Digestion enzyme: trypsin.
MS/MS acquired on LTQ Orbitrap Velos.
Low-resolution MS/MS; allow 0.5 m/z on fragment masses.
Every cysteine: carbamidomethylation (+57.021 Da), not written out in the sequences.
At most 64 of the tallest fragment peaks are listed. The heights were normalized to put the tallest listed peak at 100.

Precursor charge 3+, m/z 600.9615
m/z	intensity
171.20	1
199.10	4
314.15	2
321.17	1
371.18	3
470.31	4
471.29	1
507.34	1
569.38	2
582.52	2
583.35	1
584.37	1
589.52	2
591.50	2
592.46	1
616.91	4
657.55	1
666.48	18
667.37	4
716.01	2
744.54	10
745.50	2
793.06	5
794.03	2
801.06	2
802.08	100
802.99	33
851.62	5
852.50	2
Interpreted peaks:
199.10	b2
314.15	b3
321.17	y3
371.18	b4
470.31	b5
471.29	b5 isotope
582.52	b11-H2O++
591.50	b11++
616.91	y11++
666.48	y12++
744.54	y14++
793.06	y15-H2O++
802.08	y15++
851.62	y16++
Leading candidate: VVDGVVNTMHEIADSSK
Est. probability: 0.99
PTMs: none; Theoretical neutral mass: 1799.8724 Da; Mass error: -5.4 ppm; Intensity explained: 74%; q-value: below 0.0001; Precursor neutral mass: 1799.863 Da; Order not fixed by the main ion series: N7-E11, I12-D14, S15-K17